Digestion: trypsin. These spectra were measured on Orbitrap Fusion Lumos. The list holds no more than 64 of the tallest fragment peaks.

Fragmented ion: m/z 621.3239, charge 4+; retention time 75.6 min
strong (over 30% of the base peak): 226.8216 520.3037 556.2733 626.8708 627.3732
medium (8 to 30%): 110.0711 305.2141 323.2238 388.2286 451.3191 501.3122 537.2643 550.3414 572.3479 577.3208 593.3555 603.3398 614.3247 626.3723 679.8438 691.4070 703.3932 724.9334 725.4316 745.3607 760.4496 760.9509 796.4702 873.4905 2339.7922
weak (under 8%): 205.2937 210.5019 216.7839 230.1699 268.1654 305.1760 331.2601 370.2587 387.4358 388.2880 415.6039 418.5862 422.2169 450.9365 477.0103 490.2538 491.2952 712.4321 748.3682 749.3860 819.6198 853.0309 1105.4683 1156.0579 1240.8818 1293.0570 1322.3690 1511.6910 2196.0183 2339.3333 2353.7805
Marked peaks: y_4 = 388.23, y_5 +I = 501.31, y_6 +A = 572.35, y_7 +M = 703.39, y_9 +GL = 873.49, b_1 +[+304.2071]-W = 491.30, b_3 +SL = 691.41, b_8²⁺ = 614.32, b_9²⁺ +M = 679.84, b_10²⁺ +H = 748.37, b_11³⁺ +N = 537.26, b_12³⁺ +G = 556.27, y_14-NH3²⁺ = 745.36, imm(H) = 110.07, cleaved tag = 305.21
Likeliest peptide: [+304.2071]-WSLVGEHNMHNGLMAIAAAR (very high)
Error: -1.2 ppm
Matched intensity: 28%
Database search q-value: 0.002
Observed mass: 2481.266 Da
Order not fixed by the main ion series: S2-L3, V4-N8, A17-R20